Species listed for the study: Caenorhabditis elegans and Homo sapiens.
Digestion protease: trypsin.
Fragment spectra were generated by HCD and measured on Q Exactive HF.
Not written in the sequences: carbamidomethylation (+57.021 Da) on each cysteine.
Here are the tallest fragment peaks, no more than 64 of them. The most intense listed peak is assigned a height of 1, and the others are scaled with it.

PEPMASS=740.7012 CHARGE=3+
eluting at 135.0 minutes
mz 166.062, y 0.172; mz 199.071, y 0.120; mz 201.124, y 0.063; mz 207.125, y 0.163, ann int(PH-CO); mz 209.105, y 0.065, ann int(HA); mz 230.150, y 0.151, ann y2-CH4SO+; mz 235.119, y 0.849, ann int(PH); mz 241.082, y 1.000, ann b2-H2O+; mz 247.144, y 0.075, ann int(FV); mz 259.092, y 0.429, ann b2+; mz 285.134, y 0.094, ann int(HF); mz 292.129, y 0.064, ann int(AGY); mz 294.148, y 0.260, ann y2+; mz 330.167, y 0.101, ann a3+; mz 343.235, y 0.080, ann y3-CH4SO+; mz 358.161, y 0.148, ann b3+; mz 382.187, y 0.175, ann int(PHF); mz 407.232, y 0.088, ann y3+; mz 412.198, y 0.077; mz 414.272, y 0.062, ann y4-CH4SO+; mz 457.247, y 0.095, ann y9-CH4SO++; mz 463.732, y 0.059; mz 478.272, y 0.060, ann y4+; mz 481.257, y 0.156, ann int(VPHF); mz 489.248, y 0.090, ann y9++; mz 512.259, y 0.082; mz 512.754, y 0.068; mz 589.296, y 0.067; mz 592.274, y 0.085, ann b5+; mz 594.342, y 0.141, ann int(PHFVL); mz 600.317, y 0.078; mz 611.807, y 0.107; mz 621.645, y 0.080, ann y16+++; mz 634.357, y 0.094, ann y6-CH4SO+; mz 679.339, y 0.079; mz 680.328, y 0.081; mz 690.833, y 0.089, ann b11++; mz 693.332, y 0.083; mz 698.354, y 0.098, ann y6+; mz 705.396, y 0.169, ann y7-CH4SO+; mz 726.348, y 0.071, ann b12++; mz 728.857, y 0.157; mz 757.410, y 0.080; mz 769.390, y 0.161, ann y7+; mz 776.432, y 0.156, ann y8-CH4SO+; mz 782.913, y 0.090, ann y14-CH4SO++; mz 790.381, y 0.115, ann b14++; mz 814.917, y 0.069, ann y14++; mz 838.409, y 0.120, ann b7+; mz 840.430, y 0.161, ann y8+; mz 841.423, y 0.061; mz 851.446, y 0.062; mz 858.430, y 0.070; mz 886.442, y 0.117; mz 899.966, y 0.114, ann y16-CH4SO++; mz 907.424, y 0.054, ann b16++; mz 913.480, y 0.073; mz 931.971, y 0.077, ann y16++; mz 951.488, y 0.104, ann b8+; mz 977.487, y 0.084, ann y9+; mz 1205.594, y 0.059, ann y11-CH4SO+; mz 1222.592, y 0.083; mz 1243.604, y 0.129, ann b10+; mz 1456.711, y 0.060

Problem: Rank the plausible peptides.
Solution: [+42.0106]-SEVPHFVLYEHAAGYALM[+15.9949]K, 99%